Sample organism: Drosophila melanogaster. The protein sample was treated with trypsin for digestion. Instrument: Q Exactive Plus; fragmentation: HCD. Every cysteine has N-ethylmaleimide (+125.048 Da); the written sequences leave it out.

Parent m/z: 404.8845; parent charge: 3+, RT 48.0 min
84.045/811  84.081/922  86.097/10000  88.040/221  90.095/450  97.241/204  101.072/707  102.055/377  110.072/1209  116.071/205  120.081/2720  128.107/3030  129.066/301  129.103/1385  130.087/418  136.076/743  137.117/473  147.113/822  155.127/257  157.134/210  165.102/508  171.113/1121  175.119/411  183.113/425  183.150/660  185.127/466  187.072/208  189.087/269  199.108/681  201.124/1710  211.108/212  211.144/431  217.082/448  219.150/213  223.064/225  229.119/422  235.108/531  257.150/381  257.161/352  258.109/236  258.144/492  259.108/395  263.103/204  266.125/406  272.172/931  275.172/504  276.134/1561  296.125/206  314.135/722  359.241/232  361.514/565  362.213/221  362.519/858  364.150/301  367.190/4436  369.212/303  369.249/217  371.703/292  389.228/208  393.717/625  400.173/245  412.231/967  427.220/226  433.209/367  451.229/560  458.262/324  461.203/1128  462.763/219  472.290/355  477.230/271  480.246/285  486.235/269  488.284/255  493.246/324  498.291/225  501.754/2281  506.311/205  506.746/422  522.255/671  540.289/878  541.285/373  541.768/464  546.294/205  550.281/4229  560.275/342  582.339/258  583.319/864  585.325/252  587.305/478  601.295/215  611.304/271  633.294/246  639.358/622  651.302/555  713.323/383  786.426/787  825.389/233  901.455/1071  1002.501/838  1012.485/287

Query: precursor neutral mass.
1211.632 Da. Working: subtract the proton mass 1.00728 from the m/z, then multiply by 3.

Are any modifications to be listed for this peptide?
No modifications to list.

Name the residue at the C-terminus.
Lysine, K.

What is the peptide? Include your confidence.
LPTDFVQHQK - near certain

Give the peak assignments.
147.11 [y1] | 275.17 [y2] | 412.23 [y3] | 540.29 [y4] | 639.36 [y5] | 786.43 [y6] | 393.72 [y6 2+] | 901.46 [y7] | 451.23 [y7 2+] | 1002.50 [y8] | 501.75 [y8 2+] | 550.28 [y9 2+] | 367.19 [y9 3+] | 211.14 [b2] | 427.22 [b4] | 129.10 [y1-H2O] | 130.09 [y1-NH3] | 257.16 [y2-H2O] | 258.14 [y2-NH3] | 493.25 [y8-NH3 2+] | 541.77 [y9-NH3 2+] | 183.15 [a2] | 171.11 [internal PT-CO] | 189.09 [internal TD-CO] | 199.11 [internal PT] | 217.08 [internal TD] | 235.11 [internal DF-CO] | 263.10 [internal DF] | 266.13 [internal QH] | 296.13 [internal PTD-H2O] | 314.14 [internal PTD] | 364.15 [internal TDF] | 461.20 [internal PTDF] | 560.28 [internal PTDFV] | 84.05 [imm(Q-NH3)] | 84.08 [imm(K-NH3)] | 86.10 [imm(L/I)] | 88.04 [imm(D)] | 101.07 [imm(Q)] | 110.07 [imm(H)] | 120.08 [imm(F)]